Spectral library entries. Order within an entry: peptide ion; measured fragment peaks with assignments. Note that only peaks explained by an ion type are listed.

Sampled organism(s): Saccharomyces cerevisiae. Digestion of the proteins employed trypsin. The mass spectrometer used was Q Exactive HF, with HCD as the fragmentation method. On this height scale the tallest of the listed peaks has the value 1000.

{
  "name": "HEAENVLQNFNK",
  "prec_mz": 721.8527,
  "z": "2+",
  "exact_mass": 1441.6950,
  "mass_to_charge": [101.071, 110.072, 120.081, 129.102, 130.086, 147.113, 239.114, 242.150, 244.131, 249.098, 261.156, 267.109, 320.135, 338.145, 408.230, 467.186, 522.268, 581.229, 633.297, 650.324, 652.303, 680.300, 763.410, 793.386, 921.443, 976.512, 1035.492, 1176.614, 1305.641],
  "int": [90, 694, 162, 366, 84, 162, 261, 84, 66, 423, 165, 1000, 100, 58, 68, 55, 136, 98, 59, 68, 60, 243, 96, 144, 84, 55, 53, 204, 72],
  "assignment": ["Q immonium", "H immonium", "F immonium", "y1-H2O", "y1-NH3", "y1", "a2", "int(LQ)", "y2-NH3", "b2-H2O", "y2", "b2", "b3-H2O", "b3", "y3", "b4", "y4", "b5", "y5-NH3", "y5", "a6", "b6", "y6", "b7", "b8", "y8", "b9", "y10", "y11"]
}
Confidence: 99%

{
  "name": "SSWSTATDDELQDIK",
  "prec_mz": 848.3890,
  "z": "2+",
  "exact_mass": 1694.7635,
  "mass_to_charge": [129.103, 130.087, 147.113, 159.092, 161.092, 171.076, 173.092, 175.072, 189.087, 217.083, 246.124, 256.109, 260.197, 274.117, 343.140, 361.152, 375.224, 430.172, 448.188, 503.285, 615.793, 616.374, 745.416, 860.436, 975.466, 1076.513, 1129.543, 1147.549, 1230.583, 1248.598, 1317.629, 1335.630],
  "int": [130, 156, 266, 1000, 377, 228, 49, 77, 333, 93, 49, 47, 120, 85, 277, 75, 104, 76, 54, 137, 68, 121, 93, 169, 230, 547, 59, 426, 52, 336, 63, 409],
  "assignment": ["y1-H2O", "y1-NH3", "y1", "W immonium", "int(ST-CO)", "int(ST-H2O)", "int(TA)", "b2", "int(ST)", "int(TD)", "int(SW-CO)", "int(SW-H2O)", "y2", "int(SW)", "b3-H2O", "b3", "y3", "b4-H2O", "b4", "y4", "y11-H2O^2", "y5", "y6", "y7", "y8", "y9", "y10-H2O", "y10", "y11-H2O", "y11", "y12-H2O", "y12"]
}
Confidence: 99%